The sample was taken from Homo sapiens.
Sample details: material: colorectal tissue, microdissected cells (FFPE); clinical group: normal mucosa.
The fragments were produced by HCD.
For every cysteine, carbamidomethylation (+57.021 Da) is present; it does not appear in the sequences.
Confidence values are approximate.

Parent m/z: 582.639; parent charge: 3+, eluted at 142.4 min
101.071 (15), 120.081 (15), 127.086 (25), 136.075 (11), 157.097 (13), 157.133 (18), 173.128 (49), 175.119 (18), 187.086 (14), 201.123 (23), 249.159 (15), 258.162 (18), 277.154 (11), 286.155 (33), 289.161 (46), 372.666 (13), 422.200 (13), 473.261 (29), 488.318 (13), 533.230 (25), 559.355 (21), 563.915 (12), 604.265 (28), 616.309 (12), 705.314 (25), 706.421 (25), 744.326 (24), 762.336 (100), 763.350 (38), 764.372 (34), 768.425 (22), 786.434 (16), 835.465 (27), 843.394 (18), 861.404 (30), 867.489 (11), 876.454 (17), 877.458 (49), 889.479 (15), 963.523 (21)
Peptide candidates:
1. QLSISSIGVVGTAEDNR - 99%
Monoisotopic mass: 1744.8955 Da; Matched intensity: 51%; Cleavages seen: 8 of 16; Precursor neutral mass: 1744.895 Da
Peak labels: 762.336 (y_7), 173.128 (LS-CO internal), 289.161 (y_2), 861.404 (y_8), 604.265 (y_5), 533.230 (y_4), 705.314 (y_6), 744.326 (y_7-H2O), 201.123 (LS internal), 768.425 (b_8-H2O), 175.119 (y_1), 843.394 (y_8-H2O), 786.434 (b_8), 101.071 (a_1), 157.097 (GV internal), 422.200 (y_8-H2O 2+), 372.666 (y_7-H2O 2+), 867.489 (b_9-H2O)